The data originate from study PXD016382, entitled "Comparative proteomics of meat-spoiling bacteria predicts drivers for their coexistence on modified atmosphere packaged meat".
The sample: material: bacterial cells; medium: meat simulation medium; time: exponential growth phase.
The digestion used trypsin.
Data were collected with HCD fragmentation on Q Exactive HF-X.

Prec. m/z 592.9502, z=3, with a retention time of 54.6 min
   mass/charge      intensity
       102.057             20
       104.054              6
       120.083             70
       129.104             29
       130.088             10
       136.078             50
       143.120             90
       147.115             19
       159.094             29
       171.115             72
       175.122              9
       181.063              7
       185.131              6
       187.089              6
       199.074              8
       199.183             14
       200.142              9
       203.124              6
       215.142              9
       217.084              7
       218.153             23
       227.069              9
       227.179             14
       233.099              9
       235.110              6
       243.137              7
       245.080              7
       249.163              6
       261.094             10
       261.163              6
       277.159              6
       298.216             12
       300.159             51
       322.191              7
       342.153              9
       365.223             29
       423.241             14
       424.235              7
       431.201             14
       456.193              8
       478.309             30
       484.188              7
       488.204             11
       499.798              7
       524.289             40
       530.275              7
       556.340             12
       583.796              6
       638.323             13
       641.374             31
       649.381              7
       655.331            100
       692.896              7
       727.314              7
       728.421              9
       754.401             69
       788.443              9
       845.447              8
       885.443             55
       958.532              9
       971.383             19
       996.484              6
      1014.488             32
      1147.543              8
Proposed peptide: EDAWKDEDFYLFAK, 99%
Modifications: none
Precursor mass error: +13.8 ppm
Share of listed intensity explained: 36%
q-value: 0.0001
Source protein: 3'-5' exonuclease DinG (dinG, A0AAW9K8G3)
Protein positions: 417-430
Observed mass: 1775.829 Da
Residues whose order the peaks leave open: E1-D2, A3-W4, D6-D8
Assigned peaks: 120.083: imm. F, 136.078: imm. Y, 641.374: y5, 478.309: y4, 159.094: imm. W, 129.104: y1-H2O, 365.223: y3, 218.153: y2, 102.057: a1, 147.115: y1, 971.383: b8-H2O, 638.323: y10^2+, 488.204: int(KDED), 130.088: y1-NH3, 788.443: y6, 227.069: b2-H2O, 200.142: y2-H2O, 1147.543: y9, 727.314: b6-H2O, 245.080: b2, 217.084: a2, 484.188: b4-H2O
Probable co-eluting peptide: GLEMVMTTFR [z=2] - 171.115: b2, 175.122: y1, 300.159: b3, 322.191: y2, 423.241: y3, 431.201: b4, 524.289: y4, 530.275: b5, 655.331: y5, 754.401: y6, 885.443: y7, 1014.488: y8